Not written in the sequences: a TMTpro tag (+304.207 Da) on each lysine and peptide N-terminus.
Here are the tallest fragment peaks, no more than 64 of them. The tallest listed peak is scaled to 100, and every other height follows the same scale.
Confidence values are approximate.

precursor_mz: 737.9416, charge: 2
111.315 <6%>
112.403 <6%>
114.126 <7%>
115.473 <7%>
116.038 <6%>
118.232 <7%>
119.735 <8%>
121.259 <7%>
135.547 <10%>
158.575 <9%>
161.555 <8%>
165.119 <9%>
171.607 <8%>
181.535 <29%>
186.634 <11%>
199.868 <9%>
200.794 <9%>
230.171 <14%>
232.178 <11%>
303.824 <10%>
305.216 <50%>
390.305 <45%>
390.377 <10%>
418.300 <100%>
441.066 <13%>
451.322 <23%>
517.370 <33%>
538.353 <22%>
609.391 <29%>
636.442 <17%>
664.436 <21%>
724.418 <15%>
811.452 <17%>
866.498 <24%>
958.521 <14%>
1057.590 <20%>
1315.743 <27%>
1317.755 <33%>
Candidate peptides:
1. IVFSDASK	near certain, 99%
PTMs: only the fixed ones
Formula: C55[13C]14H113N11[15N]4O19
Calculated mass: 1473.8688 Da
Mass error: -0.1 ppm
Intensity explained: 61%
Cleavages seen: 7 of 7
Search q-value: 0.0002
Protein: Protein bassoon (Bsn, O88737)
Location: 384-391
Organism: Mus musculus
Fragment assignments: y1 = 451.322 | y2 = 538.353 | y3 = 609.391 | y4 = 724.418 | y5 = 811.452 | y6 = 958.521 | y7 = 1057.590 | b1 = 418.300 | b2 = 517.370 | b3 = 664.436 | b5 = 866.498 | a1 = 390.305 | a3 = 636.442 | cleaved tag = 305.216

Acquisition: The sample derives from Mus musculus. Experimental condition: strain: Ts65Dn x B6C3F1 offspring; material: cerebral cortex synaptic fraction; extract: Triton-insoluble synaptic fraction. The protease used was trypsin. The mass spectrometer was Orbitrap Fusion.